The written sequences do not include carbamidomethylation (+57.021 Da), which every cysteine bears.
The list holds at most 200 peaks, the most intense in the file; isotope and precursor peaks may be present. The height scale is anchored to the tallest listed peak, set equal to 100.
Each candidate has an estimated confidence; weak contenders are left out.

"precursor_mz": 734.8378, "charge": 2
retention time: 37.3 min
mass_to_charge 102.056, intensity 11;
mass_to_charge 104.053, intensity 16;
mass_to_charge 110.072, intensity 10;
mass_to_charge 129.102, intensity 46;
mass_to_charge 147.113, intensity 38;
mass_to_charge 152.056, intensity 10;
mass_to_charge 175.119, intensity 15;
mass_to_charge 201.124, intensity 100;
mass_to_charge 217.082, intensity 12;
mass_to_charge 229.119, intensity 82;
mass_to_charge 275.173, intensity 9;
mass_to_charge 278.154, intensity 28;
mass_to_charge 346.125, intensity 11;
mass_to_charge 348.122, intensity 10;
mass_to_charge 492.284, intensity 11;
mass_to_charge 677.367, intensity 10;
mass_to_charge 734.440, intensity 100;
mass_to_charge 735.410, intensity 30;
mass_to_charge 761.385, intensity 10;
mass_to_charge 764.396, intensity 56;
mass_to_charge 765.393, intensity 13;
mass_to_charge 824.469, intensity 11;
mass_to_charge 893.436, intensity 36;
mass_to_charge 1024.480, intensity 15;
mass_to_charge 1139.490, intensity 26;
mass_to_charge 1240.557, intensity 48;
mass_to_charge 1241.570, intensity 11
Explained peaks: a2 at 201.124 | b2 at 229.119 | y7 at 764.396 | y11 at 1240.557 | y1-H2O at 129.102 | y1 at 147.113 | y8 at 893.436 | y2 at 278.154 | immonium M at 104.053 | y9 at 1024.480 | int(TD) at 217.082 | y11 isotope at 1241.570 | y4 at 492.284 | int(ETD) at 346.125 | immonium E at 102.056 | y6 at 677.367 | int(TDM) at 348.122
Ranked matches:
#1 VETDMESGQTIMK	confident
Elemental formula: C59H101N15O24S2 | Calculated mass: 1467.6585 Da | Precursor error: +1.7 ppm | Matched intensity: 70% | Neutral mass: 1467.661 Da | Stretches of unproven order: V1-E2, T3-D4, G8-Q9, T10-I11

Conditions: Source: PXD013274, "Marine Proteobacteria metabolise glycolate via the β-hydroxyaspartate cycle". The sample derives from Paracoccus denitrificans PD1222. The study asks how marine Proteobacteria assimilate glyoxylate derived from glycolate, and proposes the β-hydroxyaspartate cycle. The proteome of Paracoccus denitrificans grown on glycolate was compared with growth on succinate, with four replicate cultures per carbon source. The sample: strain: PD1222; material: cells; time: mid-exponential phase; extract: SDS lysate, tryptic peptides (SP3). Proteins were cut into peptides with trypsin. The peptides were measured on Q Exactive.